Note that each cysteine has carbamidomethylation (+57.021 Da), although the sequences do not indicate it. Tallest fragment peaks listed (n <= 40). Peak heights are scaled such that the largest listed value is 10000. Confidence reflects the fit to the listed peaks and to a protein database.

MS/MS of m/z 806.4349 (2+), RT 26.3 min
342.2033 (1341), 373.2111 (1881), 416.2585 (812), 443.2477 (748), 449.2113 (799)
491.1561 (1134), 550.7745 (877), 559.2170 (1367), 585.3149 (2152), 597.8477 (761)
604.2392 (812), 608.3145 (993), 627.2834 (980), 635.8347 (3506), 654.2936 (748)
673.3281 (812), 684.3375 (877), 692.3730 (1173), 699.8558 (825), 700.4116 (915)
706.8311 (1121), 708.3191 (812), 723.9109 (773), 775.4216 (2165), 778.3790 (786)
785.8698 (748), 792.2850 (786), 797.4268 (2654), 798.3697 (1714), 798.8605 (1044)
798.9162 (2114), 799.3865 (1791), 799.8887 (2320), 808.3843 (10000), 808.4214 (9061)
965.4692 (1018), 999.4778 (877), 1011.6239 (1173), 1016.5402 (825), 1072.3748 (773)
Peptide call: DIITPDKENAVALGR
Confidence in the match: 90%
Mods: none | Calculated mass: 1610.8628 Da | Share of listed intensity explained: 20% | Cleavages seen: 5 of 14 | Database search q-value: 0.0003 | Residues the ladder does not order: D1-I2, P5-E8, N9-V11, A12-R15
Peaks accounted for:
635.8347 y12^2
797.4268 p-H2O^2
585.3149 y11^2
342.2033 b3
692.3730 y13^2
700.4116 y7
416.2585 y4
443.2477 b4

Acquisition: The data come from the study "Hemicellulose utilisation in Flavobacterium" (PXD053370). The sample comes from Flavobacterium sp. F52. Cultures harvested at mid-late growth, lysed by boiling in LDS buffer, single SDS-PAGE gel band excised, reduced/alkylated, trypsin digested; nanoLC-ESI-MS/MS on Orbitrap Fusion, 60 min gradient, 25 cm column; MaxQuant LFQ. The sample: strain: DSM2064 (UW101); material: whole cells; medium: minimal A medium with xyloglucan. The protease here was trypsin. Spectra were acquired on Orbitrap Fusion.